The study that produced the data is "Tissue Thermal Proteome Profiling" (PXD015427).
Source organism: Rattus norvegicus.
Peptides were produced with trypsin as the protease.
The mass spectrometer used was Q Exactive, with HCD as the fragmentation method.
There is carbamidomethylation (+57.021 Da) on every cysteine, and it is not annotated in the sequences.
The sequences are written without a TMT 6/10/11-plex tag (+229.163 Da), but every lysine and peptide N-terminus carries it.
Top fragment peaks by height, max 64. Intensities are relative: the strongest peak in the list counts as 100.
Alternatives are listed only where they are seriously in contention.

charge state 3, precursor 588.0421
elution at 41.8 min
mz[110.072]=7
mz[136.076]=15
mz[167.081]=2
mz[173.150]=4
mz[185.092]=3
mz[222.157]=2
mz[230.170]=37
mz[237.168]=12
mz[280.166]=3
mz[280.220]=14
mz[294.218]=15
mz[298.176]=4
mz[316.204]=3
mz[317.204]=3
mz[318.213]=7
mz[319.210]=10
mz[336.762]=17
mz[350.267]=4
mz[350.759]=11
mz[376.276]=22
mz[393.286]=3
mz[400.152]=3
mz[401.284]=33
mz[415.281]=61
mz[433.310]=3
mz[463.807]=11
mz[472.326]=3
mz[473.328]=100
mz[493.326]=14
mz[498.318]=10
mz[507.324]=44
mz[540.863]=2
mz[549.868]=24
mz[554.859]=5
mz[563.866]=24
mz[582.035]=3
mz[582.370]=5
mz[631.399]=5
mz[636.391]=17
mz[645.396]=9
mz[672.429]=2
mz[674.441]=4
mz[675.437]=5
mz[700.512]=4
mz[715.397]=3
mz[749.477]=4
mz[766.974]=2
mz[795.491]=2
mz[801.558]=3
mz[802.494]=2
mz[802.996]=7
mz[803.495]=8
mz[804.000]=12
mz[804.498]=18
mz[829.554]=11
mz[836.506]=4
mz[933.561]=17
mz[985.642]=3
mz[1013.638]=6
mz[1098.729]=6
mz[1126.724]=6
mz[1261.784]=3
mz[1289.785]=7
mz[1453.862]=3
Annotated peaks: Imm-Y (136.076); int(PS-H2O) (167.081); int(PS) (185.092); tag ion (230.170); y2++ (237.168); int(PSL-H2O) (280.166); b1++ (294.218); int(PSL) (298.176); b2++ (350.759); y1 (376.276); b3++ (415.281); b4++ (463.807); y2 (473.328); b5-H2O++ (498.318); b5++ (507.324); b6-H2O++ (554.859); b6++ (563.866); precursor-H2O+++ (582.035); precursor-NH3+++ (582.370); y3 (636.391); b7++ (645.396); b2 (700.512); y4 (749.477); a3 (801.558); b3 (829.554); y5 (836.506); y6 (933.561); a5 (985.642); b5 (1013.638); a6 (1098.729); b6 (1126.724); a7 (1261.784); b7 (1289.785)
Suggested sequence: KIEPSLYPK
Est. probability: 0.99
Lower-ranked matches: none
Calculated mass: 1761.1009 Da
Error: +2.0 ppm
Share of listed intensity explained: 68%
Stretches of unproven order: none